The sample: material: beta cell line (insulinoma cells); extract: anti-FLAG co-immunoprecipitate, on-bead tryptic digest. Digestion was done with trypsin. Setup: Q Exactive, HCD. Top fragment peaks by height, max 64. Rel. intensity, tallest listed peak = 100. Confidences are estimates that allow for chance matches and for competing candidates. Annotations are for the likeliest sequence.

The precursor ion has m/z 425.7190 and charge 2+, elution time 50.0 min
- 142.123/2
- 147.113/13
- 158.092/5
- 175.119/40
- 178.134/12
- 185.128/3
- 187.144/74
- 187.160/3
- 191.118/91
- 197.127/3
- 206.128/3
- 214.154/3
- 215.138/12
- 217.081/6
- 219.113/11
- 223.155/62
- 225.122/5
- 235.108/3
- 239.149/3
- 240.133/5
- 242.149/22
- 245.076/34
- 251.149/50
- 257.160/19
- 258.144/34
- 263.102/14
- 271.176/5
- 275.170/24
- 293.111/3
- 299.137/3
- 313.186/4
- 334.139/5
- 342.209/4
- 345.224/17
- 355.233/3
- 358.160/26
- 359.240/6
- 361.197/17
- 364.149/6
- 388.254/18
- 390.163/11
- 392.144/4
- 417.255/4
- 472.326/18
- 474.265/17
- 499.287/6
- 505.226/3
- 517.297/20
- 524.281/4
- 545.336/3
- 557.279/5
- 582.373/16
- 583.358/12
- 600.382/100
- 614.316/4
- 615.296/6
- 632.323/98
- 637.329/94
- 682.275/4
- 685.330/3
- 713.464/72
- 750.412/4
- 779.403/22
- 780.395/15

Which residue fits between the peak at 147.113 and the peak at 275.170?
Here the gap is 128.057, a match for glutamine (Q) with its residue mass of 128.059.

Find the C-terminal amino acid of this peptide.
The residue is lysine (K).

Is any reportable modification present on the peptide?
No modification to report.

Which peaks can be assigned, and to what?
y1: 147.113
y2: 275.170
y3: 388.254
y4: 517.297
y5: 632.323
b2: 219.113
b3: 334.139
y2-H2O: 257.160
y2-NH3: 258.144
y4-H2O: 499.287
y5-H2O: 614.316
y5-NH3: 615.296
a2: 191.118
internal-DEL: 358.160
internal-FDE: 392.144
internal-FDEL: 505.226

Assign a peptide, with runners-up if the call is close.
AFDELQK [99%]

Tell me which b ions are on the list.
b2 and b3.